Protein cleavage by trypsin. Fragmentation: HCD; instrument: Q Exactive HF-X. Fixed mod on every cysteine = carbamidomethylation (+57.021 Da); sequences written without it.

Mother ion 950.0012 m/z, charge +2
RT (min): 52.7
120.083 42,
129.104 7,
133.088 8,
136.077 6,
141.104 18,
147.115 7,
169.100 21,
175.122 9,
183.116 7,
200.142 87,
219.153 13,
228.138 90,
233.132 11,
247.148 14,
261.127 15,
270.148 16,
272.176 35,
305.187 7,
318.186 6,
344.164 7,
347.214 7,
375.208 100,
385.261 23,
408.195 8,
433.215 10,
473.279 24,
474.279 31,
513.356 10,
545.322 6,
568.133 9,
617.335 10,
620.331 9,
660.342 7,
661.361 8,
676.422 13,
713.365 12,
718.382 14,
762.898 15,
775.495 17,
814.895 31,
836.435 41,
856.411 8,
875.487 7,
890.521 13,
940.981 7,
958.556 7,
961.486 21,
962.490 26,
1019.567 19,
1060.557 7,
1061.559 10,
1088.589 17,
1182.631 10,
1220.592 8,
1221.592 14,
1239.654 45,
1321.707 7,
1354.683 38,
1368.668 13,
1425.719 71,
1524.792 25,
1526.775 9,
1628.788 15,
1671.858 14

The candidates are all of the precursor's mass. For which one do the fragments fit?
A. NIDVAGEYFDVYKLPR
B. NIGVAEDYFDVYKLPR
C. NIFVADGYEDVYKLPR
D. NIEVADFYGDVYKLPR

Option C: NIFVADGYEDVYKLPR. Matched b and y ions: 10 for A, 10 for B, 22 for C and 10 for D.

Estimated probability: 99%
What each peak is: y1 = 175.12, y2 = 272.18, y3 = 385.26, y4 = 513.36, y5 = 676.42, y6 = 775.50, y7 = 890.52, y8 = 1019.57, y9 = 1182.63, y10 = 1239.65, y10^2 = 620.33, y11 = 1354.68, y12 = 1425.72, y12^2 = 713.37, y13 = 1524.79, y13^2 = 762.90, y14 = 1671.86, y14^2 = 836.44, b2 = 228.14, b3 = 375.21, b4 = 474.28, b6 = 660.34, a2 = 200.14, a3 = 347.21, internal-FV-CO = 219.15, internal-FV = 247.15, internal-FVA = 318.19, internal-FVAD = 433.22, imm F = 120.08, imm Y = 136.08
Another precursor seems to contribute: APTPYFCVGWTGSPAGTK/2 at m/z 948.96, with y1 = 147.12, b2 = 169.10, b3 = 270.15, y3 = 305.19, y5 = 473.28, y7 = 617.34, y8 = 718.38, y10 = 961.49, y11 = 1060.56, y12 = 1220.59